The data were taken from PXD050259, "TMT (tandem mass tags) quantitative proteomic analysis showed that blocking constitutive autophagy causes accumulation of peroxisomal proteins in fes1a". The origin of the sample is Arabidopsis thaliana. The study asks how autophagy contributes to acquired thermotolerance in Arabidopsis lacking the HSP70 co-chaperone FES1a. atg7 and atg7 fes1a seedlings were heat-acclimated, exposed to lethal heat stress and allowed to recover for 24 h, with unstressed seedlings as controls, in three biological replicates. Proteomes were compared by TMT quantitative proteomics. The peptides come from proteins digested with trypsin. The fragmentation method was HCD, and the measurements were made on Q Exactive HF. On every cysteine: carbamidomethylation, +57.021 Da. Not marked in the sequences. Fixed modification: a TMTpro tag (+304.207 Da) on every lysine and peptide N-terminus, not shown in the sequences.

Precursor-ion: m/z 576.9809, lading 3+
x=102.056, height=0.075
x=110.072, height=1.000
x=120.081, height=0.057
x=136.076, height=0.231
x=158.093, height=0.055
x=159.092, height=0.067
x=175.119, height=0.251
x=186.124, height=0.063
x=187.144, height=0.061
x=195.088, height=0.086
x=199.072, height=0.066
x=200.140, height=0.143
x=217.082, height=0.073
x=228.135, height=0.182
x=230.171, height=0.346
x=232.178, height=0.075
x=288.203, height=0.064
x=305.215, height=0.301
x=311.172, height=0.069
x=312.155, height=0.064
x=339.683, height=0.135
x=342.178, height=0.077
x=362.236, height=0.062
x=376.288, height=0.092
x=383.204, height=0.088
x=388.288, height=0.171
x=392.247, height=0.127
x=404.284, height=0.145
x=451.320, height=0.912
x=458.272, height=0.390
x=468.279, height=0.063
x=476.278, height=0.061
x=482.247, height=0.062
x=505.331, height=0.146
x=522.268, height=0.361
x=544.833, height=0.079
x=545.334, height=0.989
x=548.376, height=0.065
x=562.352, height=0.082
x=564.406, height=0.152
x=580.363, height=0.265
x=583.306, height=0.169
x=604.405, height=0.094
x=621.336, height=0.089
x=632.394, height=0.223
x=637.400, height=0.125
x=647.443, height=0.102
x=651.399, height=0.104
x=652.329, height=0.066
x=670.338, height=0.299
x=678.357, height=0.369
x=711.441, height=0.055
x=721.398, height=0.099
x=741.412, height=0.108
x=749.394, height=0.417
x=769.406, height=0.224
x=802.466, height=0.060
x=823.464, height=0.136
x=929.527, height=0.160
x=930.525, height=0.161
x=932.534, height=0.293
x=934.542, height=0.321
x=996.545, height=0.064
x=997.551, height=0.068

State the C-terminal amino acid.
Lysine, K.

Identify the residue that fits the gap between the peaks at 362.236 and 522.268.
That is a gap of 160.032, so it matches cysteine (C) with carbamidomethylation (residue mass 160.031).

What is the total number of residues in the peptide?
It has 11 residues.

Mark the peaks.
  102.056 immonium E
  228.135 internal-VGA
  305.215 intact tag
  362.236 b1
  451.320 y1
  522.268 b2
  562.352 y2-H2O
  580.363 y2
  621.336 b3
  651.399 y3
  678.357 b4
  721.398 a5
  749.394 b5

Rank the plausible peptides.
  GCVGALDTAEK | 90%

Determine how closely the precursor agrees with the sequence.
-9.5 ppm, based on a calculated m/z of 576.9864.

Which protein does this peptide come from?
UDP-glucuronate 4-epimerase 6 (GAE6, Q9LIS3), residues 341 to 351.